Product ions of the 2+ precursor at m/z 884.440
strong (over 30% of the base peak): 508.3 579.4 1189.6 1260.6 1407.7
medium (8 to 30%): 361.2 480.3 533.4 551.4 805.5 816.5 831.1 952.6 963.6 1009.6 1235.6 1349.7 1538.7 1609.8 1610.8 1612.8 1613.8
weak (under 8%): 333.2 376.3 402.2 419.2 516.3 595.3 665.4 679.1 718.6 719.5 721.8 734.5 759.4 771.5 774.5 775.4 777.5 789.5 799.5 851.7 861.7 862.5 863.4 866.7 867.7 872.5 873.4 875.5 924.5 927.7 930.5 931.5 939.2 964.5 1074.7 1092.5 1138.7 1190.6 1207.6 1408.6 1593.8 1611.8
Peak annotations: 419.2: y(3) +PFR, 533.4: y(4) +N, 759.4: y(6) +PE, 816.5: y(7) +G, 963.6: y(8) +F, 1092.5: y(9) +E, 1189.6: y(10) +P, 595.3: y(10)²⁺, 1260.6: y(11) +A, 1407.7: y(12) +F, 361.2: b(1) +(+229.16)-M, 508.3: b(2) +F, 579.4: b(3) +A, 805.5: b(5) +PE, 952.6: b(6) +F, 1009.6: b(7) +G, 1235.6: b(9) +PE, 1349.7: b(10) +N, 1593.8: b(12) +PF, 402.2: y(3)-NH3, 516.3: y(4)-NH3, 799.5: y(7)-NH3, 1074.7: y(9)-H2O, 333.2: a(1), 480.3: a(2), 551.4: a(3), 777.5: a(5), 924.5: a(6), 1207.6: a(9), 875.5: precursor-H2O²⁺, 964.5: y(8)+i, 1190.6: y(10)+i, 1408.6: y(12)+i
Assignment: (+229.16)-MFAPEFGPENPFR
Probability correct: 99%
Mods: a TMT 6/10/11-plex tag on the N-terminus
Formula: C80[13C]4H119N18[15N]O21S
Calculated monoisotopic mass: 1766.8653 Da
Intensity explained: 76%
Bond coverage: 10 of 12
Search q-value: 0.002
From protein: Pre-mRNA-processing factor 17 (CDC40, O60508)
Cleavage: one end was not made by the enzyme

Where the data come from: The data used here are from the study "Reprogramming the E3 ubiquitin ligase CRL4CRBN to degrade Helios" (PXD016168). The sample originates from Homo sapiens. Recorded for this sample: run type: fraction series; strain: Jurkat; material: cells; health: T-cell acute lymphoblastic leukemia cell line; time: 4 hours; tmt channels: vehicle (DMSO) x3, ALV1 1 µM, ALV2 1 µM; fraction: 9. For digestion, trypsin was used. The measurements used Orbitrap Fusion Lumos as the mass spectrometer and CID for fragmentation. Fragment tolerance: 0.5 m/z.